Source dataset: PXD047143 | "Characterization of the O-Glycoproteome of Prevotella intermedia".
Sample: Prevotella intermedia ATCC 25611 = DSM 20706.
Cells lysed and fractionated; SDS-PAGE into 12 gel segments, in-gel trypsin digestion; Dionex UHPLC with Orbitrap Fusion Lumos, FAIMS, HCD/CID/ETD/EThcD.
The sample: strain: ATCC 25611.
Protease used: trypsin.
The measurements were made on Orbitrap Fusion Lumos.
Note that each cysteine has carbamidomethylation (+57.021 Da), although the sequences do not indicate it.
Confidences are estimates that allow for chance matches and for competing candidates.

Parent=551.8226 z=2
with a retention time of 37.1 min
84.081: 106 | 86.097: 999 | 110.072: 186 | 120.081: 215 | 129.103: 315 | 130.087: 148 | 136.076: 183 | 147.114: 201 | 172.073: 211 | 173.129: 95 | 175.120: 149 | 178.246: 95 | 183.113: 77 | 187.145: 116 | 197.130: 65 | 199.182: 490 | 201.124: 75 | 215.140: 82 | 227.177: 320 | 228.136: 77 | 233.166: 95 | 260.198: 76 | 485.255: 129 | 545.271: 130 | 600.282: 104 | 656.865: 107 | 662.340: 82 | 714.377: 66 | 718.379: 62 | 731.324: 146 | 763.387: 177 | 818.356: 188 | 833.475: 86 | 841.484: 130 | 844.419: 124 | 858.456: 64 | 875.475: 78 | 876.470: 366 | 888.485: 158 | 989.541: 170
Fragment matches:
y1 +K: 147.114
y6: 662.340
y7 +T: 763.387
y8 +L: 876.470
b2 +IL: 227.177
y1-H2O: 129.103
y1-NH3: 130.087
y8-H2O: 858.456
a2: 199.182
LT-CO internal: 187.145
LT-H2O internal: 197.130
LT internal: 215.140
immonium K-NH3: 84.081
immonium L/I: 86.097
Match: ILLTTDGIEK
How sure: 98%
Mass error: +2.3 ppm; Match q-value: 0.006